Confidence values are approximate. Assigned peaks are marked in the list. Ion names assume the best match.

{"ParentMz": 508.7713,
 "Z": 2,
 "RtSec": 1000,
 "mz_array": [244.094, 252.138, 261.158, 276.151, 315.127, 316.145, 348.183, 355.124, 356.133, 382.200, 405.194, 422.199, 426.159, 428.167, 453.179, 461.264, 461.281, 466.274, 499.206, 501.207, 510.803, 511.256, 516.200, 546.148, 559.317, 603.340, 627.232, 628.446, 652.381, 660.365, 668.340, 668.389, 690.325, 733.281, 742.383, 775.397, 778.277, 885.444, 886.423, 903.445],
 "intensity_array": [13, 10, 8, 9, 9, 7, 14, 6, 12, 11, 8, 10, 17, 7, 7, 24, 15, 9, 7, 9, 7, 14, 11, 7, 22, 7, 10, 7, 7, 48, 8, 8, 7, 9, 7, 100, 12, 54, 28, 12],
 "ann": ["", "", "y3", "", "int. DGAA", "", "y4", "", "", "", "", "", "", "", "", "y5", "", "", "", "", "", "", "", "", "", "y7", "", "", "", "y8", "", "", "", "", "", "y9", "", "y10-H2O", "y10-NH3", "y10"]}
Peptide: IQDGAAISGGK
Reliability: good, 95%
PTMs: none | Elemental formula: C42H73N13O16 | Calculated mass: 1015.5298 Da | Error: -1.7 ppm | Backbone bonds with an ion: 7 of 10 | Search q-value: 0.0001 | Protein: Periplasmic multidrug efflux lipoprotein (CCNA_01261, A0A0H3C6X3) | Position in protein: 344-354 | Organism: Caulobacter vibrioides

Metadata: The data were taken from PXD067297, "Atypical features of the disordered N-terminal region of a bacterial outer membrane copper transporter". Biological source: Caulobacter vibrioides NA1000. Proteolysis was carried out with trypsin. Recorded on timsTOF Pro.